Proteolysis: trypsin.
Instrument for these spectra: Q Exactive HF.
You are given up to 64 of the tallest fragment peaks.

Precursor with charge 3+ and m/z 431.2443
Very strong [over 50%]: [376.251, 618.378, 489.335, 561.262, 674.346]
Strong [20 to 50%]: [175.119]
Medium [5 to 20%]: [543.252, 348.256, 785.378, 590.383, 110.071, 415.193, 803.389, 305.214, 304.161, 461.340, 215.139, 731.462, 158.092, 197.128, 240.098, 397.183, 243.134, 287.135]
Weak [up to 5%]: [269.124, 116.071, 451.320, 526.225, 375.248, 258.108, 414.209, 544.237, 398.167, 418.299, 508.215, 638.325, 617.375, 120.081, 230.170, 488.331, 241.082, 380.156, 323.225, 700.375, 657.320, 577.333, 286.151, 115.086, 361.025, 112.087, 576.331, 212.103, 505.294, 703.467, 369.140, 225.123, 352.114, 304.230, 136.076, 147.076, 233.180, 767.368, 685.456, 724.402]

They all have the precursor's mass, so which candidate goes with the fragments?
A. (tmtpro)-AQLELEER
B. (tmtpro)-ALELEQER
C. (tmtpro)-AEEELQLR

Best fit: B
b and y ions matched to peaks: 3 for A, 9 for B and 3 for C.

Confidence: confident
Annotated peaks: 112.087 is Imm-R-NH3; 158.092 is y1-NH3; 175.119 is y1; 215.139 is internal-LE-CO; 225.123 is internal-LE-H2O; 240.098 is internal-EQ-H2O; 243.134 is internal-LE; 258.108 is internal-EQ; 286.151 is y2-H2O; 287.135 is y2-NH3; 304.161 is y2; 305.214 is cleaved tag; 348.256 is a1; 376.251 is b1; 414.209 is y3-H2O; 415.193 is y3-NH3; 461.340 is a2; 489.335 is b2; 543.252 is y4-H2O; 544.237 is y4-NH3; 561.262 is y4; 590.383 is a3; 618.378 is b3; 657.320 is y5-NH3; 674.346 is y5; 703.467 is a4; 731.462 is b4; 785.378 is y6-H2O; 803.389 is y6